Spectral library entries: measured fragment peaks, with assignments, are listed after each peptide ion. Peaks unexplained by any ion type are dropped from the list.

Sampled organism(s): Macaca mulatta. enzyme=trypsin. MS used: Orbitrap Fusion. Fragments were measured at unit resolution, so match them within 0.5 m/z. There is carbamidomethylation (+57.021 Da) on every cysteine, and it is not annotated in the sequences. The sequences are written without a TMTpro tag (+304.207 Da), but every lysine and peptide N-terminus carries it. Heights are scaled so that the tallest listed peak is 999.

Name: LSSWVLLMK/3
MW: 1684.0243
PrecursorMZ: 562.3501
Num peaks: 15
348.2 27 y3++
404.8 29 y4++
439.3 65 b5++
451.3 497 y1
495.8 407 b6++
552.4 999 b7++
582.4 653 y2
583.4 133 y2 13C
617.9 592 b8++
695.5 106 y3
696.4 28 y3 13C
877.6 54 b5
878.6 20 b5 13C
990.7 65 b6
991.6 20 b6 13C
ID confidence: firm, 99%

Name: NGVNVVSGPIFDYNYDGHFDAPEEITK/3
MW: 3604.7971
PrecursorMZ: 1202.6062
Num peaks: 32
552.3 180 y2
665.4 135 y3
689.4 117 b4
788.4 313 b5
794.3 125 y4
887.5 497 b6
888.5 113 b6 13C
974.5 263 b7
975.6 87 b7 13C
1020.5 999 y6
1021.5 274 y6 13C
1031.5 108 b8
1052.0 258 y15++
1091.6 607 y7
1092.5 232 y7 13C
1127.0 144 b18++
1183.3 94 y17++
1206.6 109 y8
1241.5 80 b10
1258.1 550 b20++
1293.6 455 b21++
1317.1 177 y20++
1353.7 380 y9
1354.7 161 y9 13C
1360.6 200 y21++
1388.6 92 b11
1410.1 138 y22++
1471.1 173 b24++
1503.7 481 b12
1504.7 181 b12 13C
1528.1 101 b25++
1547.7 147 y11
ID confidence: firm, 99%

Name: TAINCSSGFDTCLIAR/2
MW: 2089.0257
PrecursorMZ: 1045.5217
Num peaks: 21
406.3 76 b1
477.3 162 b2
562.4 88 a3
590.3 263 b3
704.4 138 b4
733.4 999 y6
734.3 312 y6 13C
848.4 133 y7
864.4 117 b5
995.5 89 y8
1036.5 100 prec-H2O++
1052.5 77 y9
1095.5 112 b8
1226.5 157 y11
1357.5 558 b10
1358.5 462 b10 13C
1500.6 445 y13
1501.6 369 y13 13C
1613.7 149 y14
1684.7 135 y15
1915.8 91 b15
ID confidence: firm, 99%